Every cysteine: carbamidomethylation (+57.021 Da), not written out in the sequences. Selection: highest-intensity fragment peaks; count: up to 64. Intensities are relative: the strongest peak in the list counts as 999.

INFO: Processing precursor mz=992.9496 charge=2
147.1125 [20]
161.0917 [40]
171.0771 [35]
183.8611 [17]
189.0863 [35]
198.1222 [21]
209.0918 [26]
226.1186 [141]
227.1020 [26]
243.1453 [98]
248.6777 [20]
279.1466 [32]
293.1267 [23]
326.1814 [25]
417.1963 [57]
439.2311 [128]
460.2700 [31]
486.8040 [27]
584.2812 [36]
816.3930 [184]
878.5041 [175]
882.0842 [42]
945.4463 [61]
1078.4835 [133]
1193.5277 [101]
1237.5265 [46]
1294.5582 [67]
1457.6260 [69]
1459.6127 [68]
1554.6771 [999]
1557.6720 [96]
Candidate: STNKPYTDFDYVDTYR 0.99
Elemental formula: C89H125N21O31
Explained intensity: 66%
Bond coverage: 8 of 15
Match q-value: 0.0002
Protein's organism: Candida albicans
Measured neutral mass: 1983.885 Da
Order not fixed by the main ion series: S1-T2, N3-K4, F9-D10, Y11-D13, T14-R16
Fragment annotation: 1554.6771 (y12), 816.3930 (y6), 1078.4835 (y8), 439.2311 (y3), 1193.5277 (y9), 243.1453 (internal-NK), 1457.6260 (y11), 1294.5582 (y10), 161.0917 (a2), 189.0863 (b2), 171.0771 (b2-H2O)

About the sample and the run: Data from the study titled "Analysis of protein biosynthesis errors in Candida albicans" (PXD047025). Taxonomy: Candida albicans. Experimental condition: strain: T0; genotype: wild type; material: cells; medium: YPD; time: exponential phase (OD 1.0-1.5). Proteolysis was carried out with trypsin. Mass spectrometer: Q Exactive.